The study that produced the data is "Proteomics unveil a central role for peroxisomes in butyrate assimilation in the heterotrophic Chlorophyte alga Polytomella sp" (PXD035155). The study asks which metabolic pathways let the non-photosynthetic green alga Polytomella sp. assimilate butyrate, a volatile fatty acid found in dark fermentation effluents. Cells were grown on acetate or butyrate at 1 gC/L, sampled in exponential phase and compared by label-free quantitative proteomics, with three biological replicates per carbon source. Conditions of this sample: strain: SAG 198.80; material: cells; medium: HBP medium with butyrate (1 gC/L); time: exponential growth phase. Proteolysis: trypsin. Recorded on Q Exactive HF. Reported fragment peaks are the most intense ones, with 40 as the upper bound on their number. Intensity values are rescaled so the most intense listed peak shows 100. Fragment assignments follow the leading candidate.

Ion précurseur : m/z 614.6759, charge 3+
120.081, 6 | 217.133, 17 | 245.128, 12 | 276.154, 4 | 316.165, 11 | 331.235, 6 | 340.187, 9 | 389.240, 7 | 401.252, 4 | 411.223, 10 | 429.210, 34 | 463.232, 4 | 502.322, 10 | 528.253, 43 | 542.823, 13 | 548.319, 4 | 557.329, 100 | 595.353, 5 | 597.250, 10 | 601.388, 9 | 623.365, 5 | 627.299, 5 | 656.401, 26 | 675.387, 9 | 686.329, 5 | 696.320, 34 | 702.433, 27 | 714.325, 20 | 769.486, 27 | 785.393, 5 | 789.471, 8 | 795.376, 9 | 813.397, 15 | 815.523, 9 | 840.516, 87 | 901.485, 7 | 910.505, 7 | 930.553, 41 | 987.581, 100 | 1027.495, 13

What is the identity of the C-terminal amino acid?
That is lysine (K).

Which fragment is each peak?
276.15: y2; 389.24: y3; 502.32: y4; 601.39: y5; 627.30: b6; 686.33: a7; 696.32: b7-H2O; 702.43: y6; 714.33: b7; 795.38: b8-H2O; 813.40: b8; 815.52: y7; 930.55: y8; 1027.50: b10

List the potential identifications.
{"VPTN(deam)DVSVVDLTVLLEK": "90%"}